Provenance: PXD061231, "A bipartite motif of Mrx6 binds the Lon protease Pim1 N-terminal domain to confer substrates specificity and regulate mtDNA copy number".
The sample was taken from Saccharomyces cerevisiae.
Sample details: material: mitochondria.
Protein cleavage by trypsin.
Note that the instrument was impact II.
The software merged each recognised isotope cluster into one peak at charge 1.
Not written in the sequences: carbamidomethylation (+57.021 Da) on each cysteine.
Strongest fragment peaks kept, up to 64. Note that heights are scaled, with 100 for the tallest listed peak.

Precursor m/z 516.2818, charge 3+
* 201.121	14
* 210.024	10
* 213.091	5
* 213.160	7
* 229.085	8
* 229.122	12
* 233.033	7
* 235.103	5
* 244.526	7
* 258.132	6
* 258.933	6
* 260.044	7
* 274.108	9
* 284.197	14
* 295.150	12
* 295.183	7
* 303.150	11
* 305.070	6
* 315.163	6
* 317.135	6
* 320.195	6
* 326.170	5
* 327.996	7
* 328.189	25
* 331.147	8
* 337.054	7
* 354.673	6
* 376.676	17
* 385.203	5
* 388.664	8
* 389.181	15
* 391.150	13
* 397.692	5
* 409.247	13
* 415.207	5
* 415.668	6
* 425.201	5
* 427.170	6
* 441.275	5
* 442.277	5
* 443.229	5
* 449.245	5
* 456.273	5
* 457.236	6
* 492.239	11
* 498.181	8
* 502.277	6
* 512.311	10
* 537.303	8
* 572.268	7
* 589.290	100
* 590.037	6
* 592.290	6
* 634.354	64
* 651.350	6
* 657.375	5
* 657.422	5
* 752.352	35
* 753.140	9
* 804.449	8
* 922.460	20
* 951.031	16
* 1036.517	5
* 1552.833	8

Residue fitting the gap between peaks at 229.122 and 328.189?
The distance between the peaks is 99.067, which fits the residue mass of valine (V), 99.068.

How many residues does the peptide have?
A total of 14 residues.

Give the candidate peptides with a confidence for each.
DIVIAACGIPQYVK
Conf.: 99%
Other possibilities: nothing close

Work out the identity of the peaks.
409.247 y3
537.303 y4
634.354 y5
804.449 y7
229.122 b2
328.189 b3
441.275 b4
512.311 b5
651.350 y12-NH3^2+
201.121 a2
284.197 internal VIA
331.147 internal CGI
389.181 internal PQY